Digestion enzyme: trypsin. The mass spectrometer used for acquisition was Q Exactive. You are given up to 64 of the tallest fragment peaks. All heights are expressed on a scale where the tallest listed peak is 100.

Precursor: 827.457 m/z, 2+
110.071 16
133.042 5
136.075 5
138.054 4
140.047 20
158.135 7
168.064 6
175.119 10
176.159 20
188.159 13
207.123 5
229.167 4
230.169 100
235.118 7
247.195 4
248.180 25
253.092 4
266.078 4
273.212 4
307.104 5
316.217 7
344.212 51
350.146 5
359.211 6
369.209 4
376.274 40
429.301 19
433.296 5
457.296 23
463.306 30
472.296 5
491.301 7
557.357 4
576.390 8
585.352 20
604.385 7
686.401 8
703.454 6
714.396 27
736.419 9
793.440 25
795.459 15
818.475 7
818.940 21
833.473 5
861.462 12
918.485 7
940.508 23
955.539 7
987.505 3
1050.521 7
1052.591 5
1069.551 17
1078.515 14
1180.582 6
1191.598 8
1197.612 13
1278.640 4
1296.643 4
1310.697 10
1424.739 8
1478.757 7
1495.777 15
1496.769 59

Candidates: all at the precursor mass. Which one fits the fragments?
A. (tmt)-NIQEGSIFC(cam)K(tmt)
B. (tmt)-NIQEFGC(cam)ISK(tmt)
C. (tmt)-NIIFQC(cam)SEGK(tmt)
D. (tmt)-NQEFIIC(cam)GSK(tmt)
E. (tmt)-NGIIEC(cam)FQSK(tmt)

B, sequence (tmt)-NIQEFGC(cam)ISK(tmt). How many b and y ions match? 10 for A, 18 for B, 7 for C, 8 for D and 6 for E.

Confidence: confident
Identified fragments:
133.042	Imm-C(cam)
230.169	intact tag
316.217	a1+
344.212	b1+
376.274	y1+
429.301	a2+
457.296	b2+
463.306	y2+
557.357	a3+
576.390	y3+
585.352	b3+
686.401	a4+
714.396	b4+
736.419	y4+
793.440	y5+
818.940	parent-NH3++
833.473	a5+
861.462	b5+
918.485	b6+
940.508	y6+
1050.521	a7+
1069.551	y7+
1078.515	b7+
1180.582	y8-NH3+
1191.598	b8+
1197.612	y8+
1278.640	b9+
1310.697	y9+